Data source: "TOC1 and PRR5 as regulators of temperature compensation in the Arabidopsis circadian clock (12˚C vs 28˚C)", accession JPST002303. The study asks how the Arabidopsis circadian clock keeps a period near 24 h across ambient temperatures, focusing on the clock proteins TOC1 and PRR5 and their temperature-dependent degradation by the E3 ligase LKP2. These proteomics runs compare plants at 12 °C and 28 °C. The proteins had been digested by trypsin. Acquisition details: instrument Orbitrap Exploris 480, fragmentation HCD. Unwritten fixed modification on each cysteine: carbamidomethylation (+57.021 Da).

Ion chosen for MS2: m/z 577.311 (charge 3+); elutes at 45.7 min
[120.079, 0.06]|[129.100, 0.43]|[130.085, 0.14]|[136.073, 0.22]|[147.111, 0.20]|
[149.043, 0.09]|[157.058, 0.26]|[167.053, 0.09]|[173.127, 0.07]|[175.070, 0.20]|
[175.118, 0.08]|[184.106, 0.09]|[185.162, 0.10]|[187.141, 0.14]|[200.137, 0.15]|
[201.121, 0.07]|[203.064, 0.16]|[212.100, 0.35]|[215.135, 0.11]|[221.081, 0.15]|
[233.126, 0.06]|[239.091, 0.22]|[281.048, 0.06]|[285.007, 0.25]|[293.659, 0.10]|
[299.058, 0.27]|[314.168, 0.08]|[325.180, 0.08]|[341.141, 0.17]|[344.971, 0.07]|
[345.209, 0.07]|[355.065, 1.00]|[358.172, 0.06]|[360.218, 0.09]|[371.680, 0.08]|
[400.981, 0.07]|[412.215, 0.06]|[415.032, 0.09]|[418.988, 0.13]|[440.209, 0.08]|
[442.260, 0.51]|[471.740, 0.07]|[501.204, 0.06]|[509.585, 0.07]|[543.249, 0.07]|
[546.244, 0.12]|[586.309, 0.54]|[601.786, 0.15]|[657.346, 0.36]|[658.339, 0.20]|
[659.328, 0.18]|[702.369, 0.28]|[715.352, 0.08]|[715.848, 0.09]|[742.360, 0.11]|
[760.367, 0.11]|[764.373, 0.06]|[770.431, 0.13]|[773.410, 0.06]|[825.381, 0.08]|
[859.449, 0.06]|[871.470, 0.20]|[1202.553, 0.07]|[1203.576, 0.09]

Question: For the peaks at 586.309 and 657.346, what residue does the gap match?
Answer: Here the gap is 71.037, a match for alanine (A) with its residue mass of 71.037.

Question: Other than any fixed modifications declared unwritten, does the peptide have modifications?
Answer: No modifications to list.

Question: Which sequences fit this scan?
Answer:
* NKDSTITVTLAPENVK, fairly confident, 90%

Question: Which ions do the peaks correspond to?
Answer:
129.10,y1-H2O
130.09,y1-NH3
147.11,y1
293.66,y5^2
341.14,b3-NH3
358.17,b3
360.22,y3
371.68,b7-H2O^2
440.21,int(PENV)
471.74,b9-H2O^2
546.24,b5
586.31,y5
657.35,y6
659.33,b6
742.36,b7-H2O
760.37,b7
770.43,y7
859.45,b8
871.47,y8

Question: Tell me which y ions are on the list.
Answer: y1, y3, y5, y6, y7 and y8.